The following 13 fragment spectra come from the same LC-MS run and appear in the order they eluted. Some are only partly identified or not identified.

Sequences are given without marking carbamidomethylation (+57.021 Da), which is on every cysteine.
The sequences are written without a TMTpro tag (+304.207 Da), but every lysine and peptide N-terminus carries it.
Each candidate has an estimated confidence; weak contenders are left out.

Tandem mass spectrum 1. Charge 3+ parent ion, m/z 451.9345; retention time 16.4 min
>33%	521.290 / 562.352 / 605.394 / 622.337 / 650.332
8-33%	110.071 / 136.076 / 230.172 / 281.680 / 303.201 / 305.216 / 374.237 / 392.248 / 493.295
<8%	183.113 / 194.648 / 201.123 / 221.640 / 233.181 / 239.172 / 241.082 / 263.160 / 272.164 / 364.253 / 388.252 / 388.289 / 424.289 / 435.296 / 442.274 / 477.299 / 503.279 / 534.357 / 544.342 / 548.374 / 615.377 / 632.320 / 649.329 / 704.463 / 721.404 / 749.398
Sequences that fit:
1. SEEVAT[Dehydrated]K [90%]
Mods: dehydration on T6 | Error: +1.5 ppm | Cleavages seen: 5 of 6 | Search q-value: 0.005 | Organism: Homo sapiens
Annotation:
mz,ion
303.20,y3^2
305.22,tag ion
364.25,a1
392.25,b1
493.30,a2
503.28,b2-18
521.29,b2
534.36,y2
605.39,y3
622.34,a3
632.32,b3-18
650.33,b3
704.46,y4
721.40,a4
749.40,b4

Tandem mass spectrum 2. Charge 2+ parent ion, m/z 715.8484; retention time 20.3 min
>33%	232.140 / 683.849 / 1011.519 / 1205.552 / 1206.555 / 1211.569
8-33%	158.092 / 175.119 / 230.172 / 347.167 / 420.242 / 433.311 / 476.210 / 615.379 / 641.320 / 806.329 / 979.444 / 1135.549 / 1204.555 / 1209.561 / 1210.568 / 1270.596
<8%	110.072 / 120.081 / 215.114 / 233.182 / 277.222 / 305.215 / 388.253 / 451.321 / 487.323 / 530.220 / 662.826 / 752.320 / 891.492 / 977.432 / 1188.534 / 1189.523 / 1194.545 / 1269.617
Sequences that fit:
1. M[Oxidation]VQFEEN[Deamidated]GR [99%]
Mods: oxidation on M1 and deamidation on N7 | Error: -0.7 ppm | Cleavages seen: 6 of 8 | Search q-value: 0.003 | Organism: Homo sapiens
Annotation:
mz,ion
120.08,imm(F)
158.09,y1-17
175.12,y1
215.11,y2-17
232.14,y2
305.22,tag ion
347.17,y3
476.21,y4
487.32,b2-64
615.38,b3-64
683.85,precursor-64^2
752.32,y6
891.49,b5-64
979.44,y8

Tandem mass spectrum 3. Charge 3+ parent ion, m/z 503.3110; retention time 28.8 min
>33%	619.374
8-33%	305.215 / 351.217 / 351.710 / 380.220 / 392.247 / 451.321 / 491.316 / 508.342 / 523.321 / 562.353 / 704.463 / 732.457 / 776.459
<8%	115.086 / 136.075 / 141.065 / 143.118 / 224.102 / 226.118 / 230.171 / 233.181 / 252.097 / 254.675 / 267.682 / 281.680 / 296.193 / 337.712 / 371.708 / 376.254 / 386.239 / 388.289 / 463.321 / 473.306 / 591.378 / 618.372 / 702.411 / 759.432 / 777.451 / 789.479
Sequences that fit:
1. SVAGIGQT[Dehydrated]GK [90%]
Mods: dehydration on T8 | Error: +6.4 ppm | Cleavages seen: 9 of 9 | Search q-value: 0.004 | Organism: Homo sapiens
Annotation:
mz,ion
141.07,int. T[Dehydrated]G
254.68,y2^2
296.19,y3^2
305.22,tag ion
351.22,y4-18^2
351.71,y4-17^2
380.22,y5-17^2
392.25,b1
451.32,y1
463.32,a2
473.31,b2-18
491.32,b2
508.34,y2
562.35,b3
591.38,y3
619.37,b4
702.41,y4-17
704.46,a5
732.46,b5
759.43,y5-17
776.46,y5
789.48,b6

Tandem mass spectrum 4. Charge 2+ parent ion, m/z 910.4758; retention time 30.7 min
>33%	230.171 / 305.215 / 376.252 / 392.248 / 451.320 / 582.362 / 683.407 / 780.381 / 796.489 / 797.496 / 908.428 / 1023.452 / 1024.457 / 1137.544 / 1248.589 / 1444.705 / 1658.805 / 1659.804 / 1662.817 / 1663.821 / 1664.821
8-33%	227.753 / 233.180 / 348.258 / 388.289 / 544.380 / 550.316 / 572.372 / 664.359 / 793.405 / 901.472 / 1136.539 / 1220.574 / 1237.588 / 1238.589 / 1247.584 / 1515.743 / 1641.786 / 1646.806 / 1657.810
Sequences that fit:
1. SGTNEDDLTMK via the M+1 peak [99%]
Mods: only the fixed ones | Cleavages seen: 9 of 10 | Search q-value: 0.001 | Organism: Homo sapiens
Annotation:
mz,ion
305.22,tag ion
392.25,b1
451.32,y1
550.32,b3
582.36,y2
664.36,b4
683.41,y3
793.41,b5
796.49,y4
797.50,y4 13C
908.43,b6
1023.45,b7
1024.46,b7 13C
1136.54,b8
1137.54,b8 13C
1237.59,b9
1238.59,b9 13C

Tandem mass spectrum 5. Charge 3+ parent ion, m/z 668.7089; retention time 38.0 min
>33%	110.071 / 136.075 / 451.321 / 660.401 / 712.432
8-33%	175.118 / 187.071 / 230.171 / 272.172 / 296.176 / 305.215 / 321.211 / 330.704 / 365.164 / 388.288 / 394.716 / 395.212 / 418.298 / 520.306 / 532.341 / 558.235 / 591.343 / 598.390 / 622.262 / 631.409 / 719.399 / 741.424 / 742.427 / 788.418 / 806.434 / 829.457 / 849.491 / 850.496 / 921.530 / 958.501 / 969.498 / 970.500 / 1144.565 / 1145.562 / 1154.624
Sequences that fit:
1. SQAQSYIAHNFK via the M+2 peak [99%]
Mods: only the fixed ones | Cleavages seen: 9 of 11 | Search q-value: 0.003 | Organism: Homo sapiens
Annotation:
mz,ion
110.07,imm(H)
136.08,imm(Y)
305.22,tag ion
451.32,y1
520.31,b2
591.34,b3
598.39,y2
712.43,y3
719.40,b4
788.42,b5-18
806.43,b5
849.49,y4
850.50,y4 13C
969.50,b6
970.50,b6 13C

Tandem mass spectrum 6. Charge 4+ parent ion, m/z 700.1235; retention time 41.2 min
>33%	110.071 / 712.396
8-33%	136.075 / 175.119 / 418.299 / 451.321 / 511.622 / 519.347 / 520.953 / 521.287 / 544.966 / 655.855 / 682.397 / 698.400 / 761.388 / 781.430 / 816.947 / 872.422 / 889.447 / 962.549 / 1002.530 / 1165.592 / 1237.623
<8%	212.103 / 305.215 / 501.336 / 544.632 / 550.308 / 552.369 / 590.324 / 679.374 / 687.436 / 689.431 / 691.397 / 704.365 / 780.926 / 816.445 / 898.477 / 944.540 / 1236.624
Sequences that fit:
1. LTPASSTHPNLHAYLQGNTQVSR via the M+1 peak [99%]
Mods: only the fixed ones | Cleavages seen: 15 of 22 | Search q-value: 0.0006 | Organism: Homo sapiens
Annotation:
mz,ion
110.07,imm(H)
136.08,imm(Y)
175.12,y1
212.10,int. PN
305.22,tag ion
418.30,b1
501.34,b2-18
519.35,b2
520.95,b12^3
521.29,b12^3 13C
544.63,b13^3
544.97,b13^3 13C
550.31,b8^2
590.32,y5
655.86,b10^2
679.37,b16^3
687.44,b4
704.37,y6
712.40,b11^2
761.39,y7
780.93,b12^2
781.43,b12^2 13C
816.45,b13^2
816.95,b13^2 13C
872.42,y8-17
889.45,y8
944.54,b7-18
962.55,b7
1002.53,y9
1165.59,y10
1236.62,y11
1237.62,y11 13C

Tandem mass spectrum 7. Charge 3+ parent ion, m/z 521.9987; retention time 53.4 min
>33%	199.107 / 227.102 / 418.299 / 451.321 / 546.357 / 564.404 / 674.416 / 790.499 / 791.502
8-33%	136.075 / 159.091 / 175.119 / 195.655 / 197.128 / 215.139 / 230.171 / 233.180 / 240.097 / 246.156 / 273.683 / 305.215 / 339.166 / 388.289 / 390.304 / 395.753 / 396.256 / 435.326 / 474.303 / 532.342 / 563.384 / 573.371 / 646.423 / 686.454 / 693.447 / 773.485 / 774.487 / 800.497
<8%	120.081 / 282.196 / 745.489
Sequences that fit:
1. LQQVPELK via the M+1 peak [99%]
Mods: only the fixed ones | Cleavages seen: 7 of 7 | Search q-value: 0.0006 | Organism: Homo sapiens
Annotation:
mz,ion
197.13,int. VP
199.11,int. PE-28
227.10,int. PE
305.22,tag ion
390.30,a1
395.75,y4^2
396.26,y4^2 13C
418.30,b1
451.32,y1
546.36,b2
564.40,y2
646.42,a3
674.42,b3
693.45,y3
745.49,a4
773.49,b4
774.49,b4 13C
790.50,y4
791.50,y4 13C

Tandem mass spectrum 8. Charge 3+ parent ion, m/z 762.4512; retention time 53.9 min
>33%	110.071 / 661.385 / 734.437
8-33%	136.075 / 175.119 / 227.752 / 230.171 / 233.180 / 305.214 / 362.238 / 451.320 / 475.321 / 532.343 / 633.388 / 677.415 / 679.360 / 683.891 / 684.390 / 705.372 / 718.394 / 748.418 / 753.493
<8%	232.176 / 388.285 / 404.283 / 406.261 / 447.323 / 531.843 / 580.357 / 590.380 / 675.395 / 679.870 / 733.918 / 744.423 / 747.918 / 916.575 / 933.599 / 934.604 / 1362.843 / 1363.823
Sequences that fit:
1. KLPDGMDQLPEK via the M+2 peak [65%]
2. none of these [35%]
Annotation:
mz,ion
305.21,tag ion
451.32,y1
531.84,b4^2
532.34,b4^2 13C
580.36,y2
677.42,y3

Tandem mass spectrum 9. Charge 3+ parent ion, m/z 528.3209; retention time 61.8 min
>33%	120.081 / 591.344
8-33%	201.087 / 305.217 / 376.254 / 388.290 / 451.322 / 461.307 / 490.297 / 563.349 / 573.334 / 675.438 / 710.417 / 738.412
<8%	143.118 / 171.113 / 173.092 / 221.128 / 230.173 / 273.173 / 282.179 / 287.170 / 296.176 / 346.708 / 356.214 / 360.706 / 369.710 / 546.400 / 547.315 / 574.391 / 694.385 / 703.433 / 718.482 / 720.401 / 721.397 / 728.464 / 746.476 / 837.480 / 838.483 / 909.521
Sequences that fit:
1. ANTFVAE[Dehydrated]LK [80%]
2. none of these [20%]
Annotation:
mz,ion
120.08,imm(F)
143.12,int. VA-28
171.11,int. VA
305.22,tag ion
376.25,b1
451.32,y1
490.30,b2
563.35,a3
573.33,b3-18
591.34,b3
675.44,y3
710.42,a4
720.40,b4-18
728.46,y4-18
738.41,b4
746.48,y4
837.48,b5

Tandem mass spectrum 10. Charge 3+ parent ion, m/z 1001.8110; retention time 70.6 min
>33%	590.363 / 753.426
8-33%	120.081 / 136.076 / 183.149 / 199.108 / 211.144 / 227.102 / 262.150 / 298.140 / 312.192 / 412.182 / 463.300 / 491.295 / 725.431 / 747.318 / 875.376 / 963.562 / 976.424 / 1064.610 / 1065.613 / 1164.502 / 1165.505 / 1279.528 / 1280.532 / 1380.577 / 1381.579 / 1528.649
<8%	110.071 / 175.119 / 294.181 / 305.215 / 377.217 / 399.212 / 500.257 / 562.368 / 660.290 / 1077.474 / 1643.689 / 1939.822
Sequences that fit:
1. WVYPLTPEAN[Deamidated]FTDSTTQSCTHSR [75%]
2. WVYPLTPEANFTDSTTQSCTHSR via the M+1 peak [15%]
Organism: Homo sapiens
Annotation, taking the likeliest candidate:
mz,ion
110.07,imm(H)
120.08,imm(F)
136.08,imm(Y)
175.12,y1
183.15,int. PL-28
199.11,int. TP
211.14,int. PL
227.10,int. PE
262.15,y2
294.18,int. PLT-18
298.14,int. PEA
305.22,tag ion
312.19,int. PLT
399.21,y3
463.30,a1
491.30,b1
500.26,y4
562.37,a2
590.36,b2
660.29,y5
725.43,a3
747.32,y6
753.43,b3
875.38,y7
963.56,b5
976.42,y8
1064.61,b6
1065.61,b6 13C
1077.47,y9
1164.50,y10
1165.51,y10 13C
1279.53,y11
1280.53,y11 13C
1380.58,y12
1381.58,y12 13C
1939.82,y17

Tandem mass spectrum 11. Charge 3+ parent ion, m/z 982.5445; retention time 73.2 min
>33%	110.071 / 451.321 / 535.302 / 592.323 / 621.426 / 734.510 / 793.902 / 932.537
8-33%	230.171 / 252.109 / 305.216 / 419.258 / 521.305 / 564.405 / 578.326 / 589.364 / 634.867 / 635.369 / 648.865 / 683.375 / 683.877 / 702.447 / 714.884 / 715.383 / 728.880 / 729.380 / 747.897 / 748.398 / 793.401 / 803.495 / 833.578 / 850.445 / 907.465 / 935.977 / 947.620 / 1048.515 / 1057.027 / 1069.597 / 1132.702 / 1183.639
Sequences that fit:
1. NGLLTEHNICEIN[Deamidated]GQNVIGLK [75%]
2. NGLLTEHNICEINGQNVIGLK via the M+1 peak [15%]
Organism: Homo sapiens
Annotation, taking the likeliest candidate:
mz,ion
110.07,imm(H)
252.11,int. HN
305.22,tag ion
419.26,b1
451.32,y1
535.30,b7^2
564.41,y2
589.36,b3
592.32,b8^2
621.43,y3
648.87,b9^2
702.45,b4
728.88,b10^2
729.38,b10^2 13C
734.51,y4
793.40,b11^2
793.90,b11^2 13C
803.50,b5
833.58,y5
907.47,b13^2
932.54,b6
935.98,b14^2
947.62,y6
1048.52,b16-17^2
1057.03,b16^2
1069.60,b7
1132.70,y8
1183.64,b8

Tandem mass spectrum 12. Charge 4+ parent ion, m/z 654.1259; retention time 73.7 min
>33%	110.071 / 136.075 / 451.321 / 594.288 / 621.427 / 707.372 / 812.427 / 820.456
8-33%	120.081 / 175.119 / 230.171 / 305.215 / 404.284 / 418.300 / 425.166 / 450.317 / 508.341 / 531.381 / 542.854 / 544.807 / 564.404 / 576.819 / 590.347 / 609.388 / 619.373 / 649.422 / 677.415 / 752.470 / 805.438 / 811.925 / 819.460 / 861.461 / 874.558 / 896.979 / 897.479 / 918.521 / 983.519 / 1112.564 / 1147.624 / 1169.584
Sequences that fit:
1. VSAQDLPHIENGGVAVLTGK [99%]
Mods: only the fixed ones | Error: -1.5 ppm | Cleavages seen: 10 of 19 | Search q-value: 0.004 | Organism: Homo sapiens
Annotation:
mz,ion
110.07,imm(H)
305.22,tag ion
404.28,b1
451.32,y1
508.34,y2
576.82,b8^2
609.39,y3
805.44,b5
811.93,b13^2
812.43,b13^2 13C
861.46,b14^2
896.98,b15^2
897.48,b15^2 13C
918.52,b6

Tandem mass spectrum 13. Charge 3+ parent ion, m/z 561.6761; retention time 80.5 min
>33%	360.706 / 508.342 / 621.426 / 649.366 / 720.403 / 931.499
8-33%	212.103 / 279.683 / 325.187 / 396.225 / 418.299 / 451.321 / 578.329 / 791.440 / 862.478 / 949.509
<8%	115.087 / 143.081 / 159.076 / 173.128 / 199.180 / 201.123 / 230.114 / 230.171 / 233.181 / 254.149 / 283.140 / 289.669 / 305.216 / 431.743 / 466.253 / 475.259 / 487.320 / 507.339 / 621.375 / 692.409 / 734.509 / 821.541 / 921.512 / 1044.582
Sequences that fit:
1. LCAAAASILGK [99%]
Mods: only the fixed ones | Error: +1.1 ppm | Cleavages seen: 10 of 10 | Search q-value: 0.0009
Annotation:
mz,ion
115.09,int. AA-28
143.08,int. AA
159.08,int. AS
173.13,int. SI-28
201.12,int. SI
212.10,int. AAS-18
230.11,int. AAS
305.22,tag ion
418.30,b1
451.32,y1
508.34,y2
578.33,b2
621.38,a3
621.43,y3
649.37,b3
692.41,a4
720.40,b4
734.51,y4
791.44,b5
821.54,y5
862.48,b6
921.51,a7
931.50,b7-18
949.51,b7
1044.58,b8-18

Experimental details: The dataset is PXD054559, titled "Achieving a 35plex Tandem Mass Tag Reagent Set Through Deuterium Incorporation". Source organism: Homo sapiens. Conditions of this sample: material: cells. The protease used was trypsin. Precursor fragmentation: HCD.